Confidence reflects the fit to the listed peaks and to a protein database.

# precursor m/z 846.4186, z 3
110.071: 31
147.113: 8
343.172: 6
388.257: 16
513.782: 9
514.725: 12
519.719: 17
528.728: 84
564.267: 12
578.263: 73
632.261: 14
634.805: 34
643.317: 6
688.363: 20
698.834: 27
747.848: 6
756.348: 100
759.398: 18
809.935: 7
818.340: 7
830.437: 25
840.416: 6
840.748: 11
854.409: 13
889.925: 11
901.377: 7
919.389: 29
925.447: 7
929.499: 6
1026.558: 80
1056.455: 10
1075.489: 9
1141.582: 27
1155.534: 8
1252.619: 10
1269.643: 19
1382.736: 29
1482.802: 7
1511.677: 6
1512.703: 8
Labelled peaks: 147.113 [y1 +K], 388.257 [y4 +AGL], 688.363 [y8], 759.398 [y9 +A], 830.437 [y10 +A], 929.499 [y11 +V], 1026.558 [y12 +P], 513.782 [y12(2+)], 1141.582 [y13 +D], 1269.643 [y14 +Q], 1382.736 [y15 +L], 809.935 [y17(2+) +HV], 343.172 [b3 +RAD], 632.261 [b6 +SSD], 818.340 [b7 +W], 919.389 [b8 +T], 1056.455 [b9 +H], 528.728 [b9(2+)], 578.263 [b10(2+) +V], 634.805 [b11(2+) +L], 698.834 [b12(2+) +Q], 1511.677 [b13 +D], 756.348 [b13(2+)], 854.409 [b15(2+) +PV], 889.925 [b16(2+) +A], 925.447 [b17(2+) +A], 1075.489 [b21(2+)], 1252.619 [y14-NH3], 901.377 [b8-H2O], 519.719 [b9-H2O(2+)], 840.416 [precursor-H2O(3+)], 840.748 [precursor-NH3(3+)], 110.071 [imm. H]
Proposed peptide: RADSSDWTHVLQDPVAAGAGDAGLK
Confidence: high, 99%
Precursor error: +1.3 ppm
Matched intensity: 93%
Bond coverage: 15 of 24
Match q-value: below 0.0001
Taxon: Mus musculus
Neutral mass: 2536.234 Da
Residues the ladder does not order: R1-D3, S4-D6, G18-D21, A22-L24

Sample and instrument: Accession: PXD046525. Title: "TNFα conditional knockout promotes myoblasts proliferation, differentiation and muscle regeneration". In terms of species, the sample is from Mus musculus. Conditions of this sample: material: primary myoblasts; genotype: floxed control (Tnf flox); time: 2 days differentiation; extract: nuclear protein fraction. Digestion: trypsin. Acquisition: HCD on Orbitrap Exploris 480.